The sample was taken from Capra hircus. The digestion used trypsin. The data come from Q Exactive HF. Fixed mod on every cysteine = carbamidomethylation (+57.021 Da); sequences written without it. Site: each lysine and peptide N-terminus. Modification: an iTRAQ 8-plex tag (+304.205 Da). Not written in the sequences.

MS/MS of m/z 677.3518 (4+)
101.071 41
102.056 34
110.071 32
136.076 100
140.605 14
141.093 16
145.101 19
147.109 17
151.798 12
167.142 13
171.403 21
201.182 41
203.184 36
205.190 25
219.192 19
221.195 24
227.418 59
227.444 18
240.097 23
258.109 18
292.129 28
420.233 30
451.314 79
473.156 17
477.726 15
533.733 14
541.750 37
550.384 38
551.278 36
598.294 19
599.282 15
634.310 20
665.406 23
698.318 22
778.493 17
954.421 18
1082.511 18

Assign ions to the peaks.
imm Y = 136.076 | y1 = 451.314 | imm Q = 101.071 | y2 = 550.384 | b2 = 551.278 | imm E = 102.056 | b1 = 420.233 | y3 = 665.406 | b3 = 698.318 | b3-64 = 634.310 | b6 = 1082.511 | b5 = 954.421 | y4 = 778.493

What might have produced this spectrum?
DMM(ox)QQQLAEYQELLDVK, probability 95%

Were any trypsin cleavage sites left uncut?
None.

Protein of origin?
Lamin-B2 (LMNB2, A0A452EGB7), residues 365 to 381 (other genes whose proteins hold it: 1).

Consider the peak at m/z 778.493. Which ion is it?
m/z 778.493 is y4: the last 4 residues (LDVK), charge 1+.

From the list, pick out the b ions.
b1, b2, b3, b5 and b6.